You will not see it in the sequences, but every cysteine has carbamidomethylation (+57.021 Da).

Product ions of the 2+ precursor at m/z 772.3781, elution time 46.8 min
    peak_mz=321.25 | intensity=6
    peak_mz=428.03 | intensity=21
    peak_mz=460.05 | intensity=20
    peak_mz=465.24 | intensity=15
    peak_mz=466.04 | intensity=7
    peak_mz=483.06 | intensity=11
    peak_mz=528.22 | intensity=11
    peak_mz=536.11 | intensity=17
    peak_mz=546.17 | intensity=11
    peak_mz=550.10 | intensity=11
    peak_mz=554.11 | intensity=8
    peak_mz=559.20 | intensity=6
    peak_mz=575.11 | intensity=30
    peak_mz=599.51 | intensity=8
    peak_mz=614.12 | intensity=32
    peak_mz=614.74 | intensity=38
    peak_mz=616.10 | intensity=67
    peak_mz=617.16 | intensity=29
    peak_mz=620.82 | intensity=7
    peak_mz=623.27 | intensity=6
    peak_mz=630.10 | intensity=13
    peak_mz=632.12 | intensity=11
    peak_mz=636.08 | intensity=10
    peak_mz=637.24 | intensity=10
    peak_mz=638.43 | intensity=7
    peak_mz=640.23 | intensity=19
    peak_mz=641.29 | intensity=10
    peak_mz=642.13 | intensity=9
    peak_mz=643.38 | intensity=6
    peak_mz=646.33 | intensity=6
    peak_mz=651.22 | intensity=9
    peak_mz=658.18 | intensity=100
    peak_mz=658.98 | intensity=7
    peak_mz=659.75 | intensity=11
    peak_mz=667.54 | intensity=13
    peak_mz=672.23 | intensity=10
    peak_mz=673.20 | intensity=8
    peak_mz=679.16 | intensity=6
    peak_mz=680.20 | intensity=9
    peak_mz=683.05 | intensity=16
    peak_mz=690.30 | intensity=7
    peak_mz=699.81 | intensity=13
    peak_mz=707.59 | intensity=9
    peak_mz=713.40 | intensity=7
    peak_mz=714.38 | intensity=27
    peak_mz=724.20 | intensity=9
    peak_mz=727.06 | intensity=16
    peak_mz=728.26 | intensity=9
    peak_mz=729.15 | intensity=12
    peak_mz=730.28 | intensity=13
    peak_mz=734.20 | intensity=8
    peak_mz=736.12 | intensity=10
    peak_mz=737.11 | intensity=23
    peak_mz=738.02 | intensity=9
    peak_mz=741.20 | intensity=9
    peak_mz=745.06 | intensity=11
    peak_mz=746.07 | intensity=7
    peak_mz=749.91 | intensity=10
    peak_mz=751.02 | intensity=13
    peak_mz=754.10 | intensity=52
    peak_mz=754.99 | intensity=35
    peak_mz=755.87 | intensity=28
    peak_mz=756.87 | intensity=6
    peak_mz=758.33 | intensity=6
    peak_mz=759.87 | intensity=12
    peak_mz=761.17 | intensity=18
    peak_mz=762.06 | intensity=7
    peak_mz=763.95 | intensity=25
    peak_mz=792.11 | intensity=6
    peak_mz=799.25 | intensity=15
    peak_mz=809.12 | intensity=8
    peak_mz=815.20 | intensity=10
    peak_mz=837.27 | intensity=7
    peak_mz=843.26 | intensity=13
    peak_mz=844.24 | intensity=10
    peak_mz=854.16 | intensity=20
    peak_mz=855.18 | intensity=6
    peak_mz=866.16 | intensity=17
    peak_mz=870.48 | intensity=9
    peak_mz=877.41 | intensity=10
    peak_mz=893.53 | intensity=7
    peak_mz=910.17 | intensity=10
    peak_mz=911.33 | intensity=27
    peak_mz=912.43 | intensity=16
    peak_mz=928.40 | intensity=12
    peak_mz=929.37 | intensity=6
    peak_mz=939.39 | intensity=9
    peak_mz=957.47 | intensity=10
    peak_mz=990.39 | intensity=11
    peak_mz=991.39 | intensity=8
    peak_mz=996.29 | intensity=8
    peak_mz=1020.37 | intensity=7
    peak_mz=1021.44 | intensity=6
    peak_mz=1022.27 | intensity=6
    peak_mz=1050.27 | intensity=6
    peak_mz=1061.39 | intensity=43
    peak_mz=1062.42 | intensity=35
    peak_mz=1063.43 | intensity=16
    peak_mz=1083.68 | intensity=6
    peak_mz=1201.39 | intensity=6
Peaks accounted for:
y5 616.10
y6 729.15
y7 843.26
y8 990.39
y9 1061.39
b5 483.06
b6 554.11
b9 928.40
b5-18 465.24
y5 iso1 617.16
b9 iso1 929.37
y8 iso1 991.39
y9 iso1 1062.42
Proposed sequence: GPQTVAFNLPNDDR 90%
Molecular formula: C66H102N20O23; Calculated mass: 1542.7427 Da; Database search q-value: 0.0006; Measured neutral mass: 1542.742 Da

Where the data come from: Peptides were generated by digestion with trypsin. Fragmentation type: CID. Low-resolution MS/MS; allow 0.5 m/z on fragment masses.